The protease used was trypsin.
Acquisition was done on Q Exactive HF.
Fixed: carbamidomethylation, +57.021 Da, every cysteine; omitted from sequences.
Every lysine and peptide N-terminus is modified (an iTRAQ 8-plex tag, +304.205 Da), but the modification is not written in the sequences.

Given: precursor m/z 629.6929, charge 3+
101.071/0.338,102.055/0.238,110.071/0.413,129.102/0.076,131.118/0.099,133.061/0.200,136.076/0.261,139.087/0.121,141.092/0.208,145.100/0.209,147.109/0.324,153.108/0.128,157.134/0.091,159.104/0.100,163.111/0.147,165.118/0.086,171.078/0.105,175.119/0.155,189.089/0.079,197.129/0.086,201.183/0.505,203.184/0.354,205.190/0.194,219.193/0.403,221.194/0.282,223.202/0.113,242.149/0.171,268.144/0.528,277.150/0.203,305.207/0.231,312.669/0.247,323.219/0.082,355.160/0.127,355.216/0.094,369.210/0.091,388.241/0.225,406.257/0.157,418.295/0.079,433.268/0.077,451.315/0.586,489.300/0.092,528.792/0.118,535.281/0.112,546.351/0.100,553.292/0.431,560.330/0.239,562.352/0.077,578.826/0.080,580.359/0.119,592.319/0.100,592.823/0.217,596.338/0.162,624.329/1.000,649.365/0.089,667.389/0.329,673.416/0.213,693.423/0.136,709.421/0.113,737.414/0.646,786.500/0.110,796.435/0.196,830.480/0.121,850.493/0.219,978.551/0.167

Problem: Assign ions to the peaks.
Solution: y1 +K (451.315); y2 +E (580.359); y3 +S (667.389); y4 +E (796.435); b1 +T (406.257); b2 +M(+15.99) (553.292); b3 +A (624.329); b4 +I (737.414); b5 +L (850.493); b6 +Q (978.551); y2-H2O (562.352); b2-H2O (535.281); b3-CH4SO (560.330); b4-CH4SO (673.416); b5-CH4SO (786.500); a3 (596.338); a4 (709.421); imm. Q (101.071); imm. E (102.055)

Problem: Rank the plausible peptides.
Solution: TM(+15.99)AILQIESEK
Probability: 99%
Alternative assignments: none found

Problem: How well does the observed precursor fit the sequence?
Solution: Calculated m/z: 629.6954; error: -4.0 ppm.